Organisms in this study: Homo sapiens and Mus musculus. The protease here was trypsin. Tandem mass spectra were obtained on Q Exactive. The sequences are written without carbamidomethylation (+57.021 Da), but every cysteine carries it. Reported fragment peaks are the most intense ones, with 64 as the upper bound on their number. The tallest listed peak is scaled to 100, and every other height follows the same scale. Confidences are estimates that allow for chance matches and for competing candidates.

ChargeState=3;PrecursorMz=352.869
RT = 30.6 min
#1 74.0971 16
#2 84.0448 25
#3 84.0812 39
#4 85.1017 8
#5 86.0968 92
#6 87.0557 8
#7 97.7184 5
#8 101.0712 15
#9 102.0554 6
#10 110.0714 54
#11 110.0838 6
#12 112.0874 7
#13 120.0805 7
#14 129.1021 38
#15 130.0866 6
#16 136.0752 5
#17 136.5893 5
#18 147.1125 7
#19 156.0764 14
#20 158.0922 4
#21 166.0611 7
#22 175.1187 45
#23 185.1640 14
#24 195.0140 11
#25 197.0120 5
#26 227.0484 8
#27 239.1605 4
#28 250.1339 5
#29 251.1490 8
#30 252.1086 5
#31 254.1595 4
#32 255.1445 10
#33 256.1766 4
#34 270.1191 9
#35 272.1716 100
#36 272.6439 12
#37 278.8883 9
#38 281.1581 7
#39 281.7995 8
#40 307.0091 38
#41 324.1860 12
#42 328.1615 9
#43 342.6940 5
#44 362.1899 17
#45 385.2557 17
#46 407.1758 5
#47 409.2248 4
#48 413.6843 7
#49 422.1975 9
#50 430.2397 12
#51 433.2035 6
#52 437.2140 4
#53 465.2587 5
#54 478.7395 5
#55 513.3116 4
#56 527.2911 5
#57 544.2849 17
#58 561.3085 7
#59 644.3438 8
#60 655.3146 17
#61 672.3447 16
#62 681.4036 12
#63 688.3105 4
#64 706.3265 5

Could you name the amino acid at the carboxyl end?
That is arginine (R).

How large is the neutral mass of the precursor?
Mass (neutral) 1055.585 Da, computed as (m/z − 1.00728) × 3.

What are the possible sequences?
VRSSNQLPR (very strong)

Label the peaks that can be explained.
272.1716: y2 | 86.0968: imm L/I | 175.1187: y1 | 84.0448: imm Q-NH3 | 655.3146: b6-NH3 | 544.2849: b5 | 385.2557: y3 | 672.3447: b6 | 101.0712: imm Q | 430.2397: b4 | 272.6439: b5^2+ | 255.1445: y2-NH3 | 328.1615: b6-NH3^2+ | 87.0557: imm N | 644.3438: a6 | 120.0805: b2-NH3^2+ | 112.0874: imm R-NH3 | 136.5893: y2^2+ | 254.1595: y2-H2O | 513.3116: y4 | 158.0922: y1-NH3 | 256.1766: b2

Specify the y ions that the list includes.
y1, y2, y3 and y4.

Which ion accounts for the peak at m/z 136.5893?
m/z 136.5893 represents y2^2+, namely the last 2 residues (PR), charge 2+.

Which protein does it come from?
Poly(A) RNA polymerase, mitochondrial (MTPAP, Q9NVV4, Homo sapiens), residues 163 to 171.

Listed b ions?
b2, b4, b5 and b6.